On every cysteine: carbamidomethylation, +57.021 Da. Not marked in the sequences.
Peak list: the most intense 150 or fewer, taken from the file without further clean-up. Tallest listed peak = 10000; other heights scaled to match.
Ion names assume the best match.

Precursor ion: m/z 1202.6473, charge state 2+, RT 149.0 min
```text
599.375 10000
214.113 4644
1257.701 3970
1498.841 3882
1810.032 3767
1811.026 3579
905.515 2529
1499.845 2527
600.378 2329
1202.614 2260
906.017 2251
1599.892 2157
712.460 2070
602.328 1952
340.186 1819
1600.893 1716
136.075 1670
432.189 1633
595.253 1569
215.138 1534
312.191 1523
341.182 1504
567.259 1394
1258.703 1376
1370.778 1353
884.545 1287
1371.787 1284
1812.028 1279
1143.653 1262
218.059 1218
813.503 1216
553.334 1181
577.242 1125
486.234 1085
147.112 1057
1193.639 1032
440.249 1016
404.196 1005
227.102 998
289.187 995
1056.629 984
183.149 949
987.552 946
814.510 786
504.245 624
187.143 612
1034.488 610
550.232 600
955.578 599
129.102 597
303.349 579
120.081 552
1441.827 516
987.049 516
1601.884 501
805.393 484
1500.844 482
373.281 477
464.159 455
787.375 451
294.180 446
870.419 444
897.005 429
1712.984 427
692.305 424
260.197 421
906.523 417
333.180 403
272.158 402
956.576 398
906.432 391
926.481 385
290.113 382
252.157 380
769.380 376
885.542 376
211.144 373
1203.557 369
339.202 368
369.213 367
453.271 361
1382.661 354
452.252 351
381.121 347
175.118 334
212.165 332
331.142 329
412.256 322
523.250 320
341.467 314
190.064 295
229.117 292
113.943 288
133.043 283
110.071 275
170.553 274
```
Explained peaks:
y1-H2O+	129.102
immonium C(cam)	133.043
immonium Y	136.075
y1+	147.112
internal-PL-CO	183.149
a2+	187.143
internal-GC-CO	190.064
internal-PL	211.144
b2+	215.138
internal-GC	218.059
internal-PE	227.102
y2+	260.197
b3+	272.158
internal-PLT-H2O	294.180
internal-PLT	312.191
internal-LGC	331.142
internal-LPE	340.186
internal-PLTG	369.213
y3+	373.281
internal-GCY	381.121
a4+	404.196
b4+	432.189
internal-PLTGA	440.249
internal-LPEI	453.271
internal-PLTGAI	553.334
a5+	567.259
b5-H2O+	577.242
b5+	595.253
y5+	599.375
y5+ iso1	600.378
b6+	692.305
y6+	712.460
b7-H2O+	787.375
b7+	805.393
y7+	813.503
y7+ iso1	814.510
y8+	884.545
y8+ iso1	885.542
y18-NH3++	897.005
y18++	905.515
y18++ iso1	906.017
b8+	906.432
y18++ iso2	906.523
y9+	955.578
y9+ iso1	956.576
y19++	987.049
y19++ iso1	987.552
b10+	1034.488
y10+	1056.629
y11+	1143.653
prec-H2O++	1193.639
y12+	1257.701
y12+ iso1	1258.703
y13+	1370.778
y13+ iso1	1371.787
y14+	1441.827
y15+	1498.841
y15+ iso1	1499.845
y15+ iso2	1500.844
y16+	1599.892
y16+ iso1	1600.893
y16+ iso2	1601.884
y17+	1712.984
y18+	1810.032
y18+ iso1	1811.026
y18+ iso2	1812.028
Peptide call: TLGCYPLTGAINSTAATLPEIIK
Est. probability: 99%
Elemental formula: C107H178N26O34S | Mass error: +3.4 ppm | Share of listed intensity explained: 80% | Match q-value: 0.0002 | Order not shown by the fragments: T1-L2, P19-E20

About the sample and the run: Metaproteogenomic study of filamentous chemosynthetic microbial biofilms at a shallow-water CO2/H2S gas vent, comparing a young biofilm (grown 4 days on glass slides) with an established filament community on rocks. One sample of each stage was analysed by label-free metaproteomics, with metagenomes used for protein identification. Protein digestion was performed with trypsin.